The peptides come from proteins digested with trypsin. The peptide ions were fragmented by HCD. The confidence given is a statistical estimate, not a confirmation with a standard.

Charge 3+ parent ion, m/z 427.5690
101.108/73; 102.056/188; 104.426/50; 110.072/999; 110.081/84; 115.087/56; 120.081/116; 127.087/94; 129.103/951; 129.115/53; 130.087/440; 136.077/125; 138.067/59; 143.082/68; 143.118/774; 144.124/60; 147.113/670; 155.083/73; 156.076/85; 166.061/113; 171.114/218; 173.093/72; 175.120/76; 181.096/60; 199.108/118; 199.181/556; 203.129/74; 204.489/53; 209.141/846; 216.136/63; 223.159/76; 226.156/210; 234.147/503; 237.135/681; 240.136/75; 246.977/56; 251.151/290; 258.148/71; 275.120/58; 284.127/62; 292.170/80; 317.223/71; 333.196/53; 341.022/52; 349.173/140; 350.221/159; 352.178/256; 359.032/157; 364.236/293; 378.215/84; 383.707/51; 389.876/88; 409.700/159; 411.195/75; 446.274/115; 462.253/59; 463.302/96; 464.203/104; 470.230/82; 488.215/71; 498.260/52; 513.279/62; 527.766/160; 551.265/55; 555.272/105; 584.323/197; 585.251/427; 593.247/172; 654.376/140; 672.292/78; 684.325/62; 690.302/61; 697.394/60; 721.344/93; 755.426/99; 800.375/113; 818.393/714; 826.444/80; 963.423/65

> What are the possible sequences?
1. LIHVPKEDN[Deamidated]SK	secure

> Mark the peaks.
[(110.072, "H immonium"), (129.103, "y1-H2O"), (818.393, "y7"), (147.113, "y1"), (199.181, "a2"), (234.147, "y2"), (130.087, "y1-NH3"), (585.251, "internal PKEDN[Deamidated]"), (364.236, "b3"), (352.178, "y9+++"), (102.056, "E immonium"), (593.247, "y5"), (527.766, "y9++"), (350.221, "internal IHV"), (409.700, "y7++"), (349.173, "y3"), (800.375, "y7-H2O"), (464.203, "y4"), (463.302, "b4"), (721.344, "y6"), (389.876, "y10+++"), (470.230, "internal PKED"), (101.108, "K immonium"), (216.136, "y2-H2O")]